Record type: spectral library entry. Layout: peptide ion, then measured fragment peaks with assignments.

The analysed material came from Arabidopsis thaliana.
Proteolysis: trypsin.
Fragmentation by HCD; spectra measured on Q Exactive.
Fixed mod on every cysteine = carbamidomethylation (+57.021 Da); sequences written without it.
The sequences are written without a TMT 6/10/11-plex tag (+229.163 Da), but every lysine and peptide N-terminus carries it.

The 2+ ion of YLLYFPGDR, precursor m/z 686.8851
110.073	10	?
112.088	6	imm R-NH3
116.072	7	?
120.083	27	imm F
136.078	15	imm Y
158.094	7	y1-NH3
175.122	49	y1
182.047	13	?
183.152	37	?
188.162	6	?
192.079	5	?
215.106	8	?
226.720	29	?
230.174	77	intact tag
248.184	19	?
263.073	21	?
287.138	6	?
287.194	6	?
343.258	5	?
362.142	5	?
365.245	11	a1
376.281	14	?
389.116	6	?
393.240	19	b1
416.265	7	?
418.235	5	?
427.200	18	y4-NH3
444.226	12	y4
506.327	18	b2
519.258	10	?
528.262	19	?
532.264	5	?
533.267	77	?
541.768	6	?
550.777	10	?
557.353	6	?
558.362	11	?
559.340	6	?
604.337	8	?
619.412	25	b3
631.337	6	?
632.337	100	?
660.388	6	?
669.384	7	?
703.412	11	?
731.407	55	?
748.430	6	?
755.358	5	?
782.480	16	b4
783.479	21	?
846.435	73	?
868.457	10	?
929.490	6	?
930.540	7	?
981.542	14	?
986.497	8	?
1055.516	6	?
1072.548	8	?
1100.542	16	?
1144.607	9	?
1164.544	11	?
1215.641	13	?
1216.644	23	?
1217.651	25	?
Estimated probability: 0.99

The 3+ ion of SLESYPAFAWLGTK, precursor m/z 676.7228
110.073	12	?
120.083	78	imm F
133.045	8	?
136.078	33	imm Y
141.105	14	internal PA-CO
159.094	84	imm W
159.107	7	?
169.099	11	internal PA
183.154	13	?
211.510	8	?
226.714	100	?
226.744	22	?
230.174	78	intact tag
248.184	13	?
330.118	24	?
370.755	23	?
376.281	58	y1
396.214	9	?
433.306	22	?
453.753	11	?
477.330	14	y2
509.949	9	?
534.352	85	y3
546.389	17	?
559.338	9	b3
603.329	11	?
628.371	14	b4-H2O
643.445	23	?
646.371	24	b4
647.443	14	y4
662.384	17	?
693.457	13	?
729.450	11	?
740.500	51	?
781.439	11	a5
809.439	63	b5
833.526	17	y5
955.573	11	?
977.523	43	b7
1125.600	13	?
1195.651	16	b9
1196.660	18	b9 isotope
1197.697	26	?
1199.738	11	?
Estimated probability: 0.99

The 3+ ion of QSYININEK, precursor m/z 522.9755
110.073	33	?
120.083	25	?
136.078	45	imm Y
154.126	9	?
158.095	9	?
173.153	6	?
175.123	29	?
183.117	7	?
183.153	58	?
197.132	7	?
210.030	22	?
211.148	35	?
226.720	80	?
228.138	7	?
230.174	100	intact tag
248.185	41	?
313.249	7	?
319.221	7	?
358.234	9	b1
365.244	6	?
376.284	50	y1
386.269	11	?
404.233	6	?
410.102	7	?
415.805	28	?
445.267	31	b2
446.255	25	?
459.316	9	?
472.349	26	?
473.338	87	?
485.286	26	?
491.249	12	?
505.330	13	y2
511.144	8	?
528.349	7	?
547.796	14	?
548.288	7	?
551.299	9	?
559.340	9	?
588.356	7	?
602.344	6	y3-NH3
606.213	7	?
608.336	44	b3
619.367	33	y3
624.234	14	?
665.352	17	?
674.369	31	?
675.359	6	?
678.893	24	?
696.406	6	?
705.411	6	?
706.899	8	?
707.401	10	?
719.306	6	?
721.427	15	b4
727.409	8	?
727.926	9	?
803.416	21	?
835.466	30	b5
886.586	8	?
887.589	10	?
888.608	7	?
889.602	8	?
890.626	7	?
Estimated probability: 0.99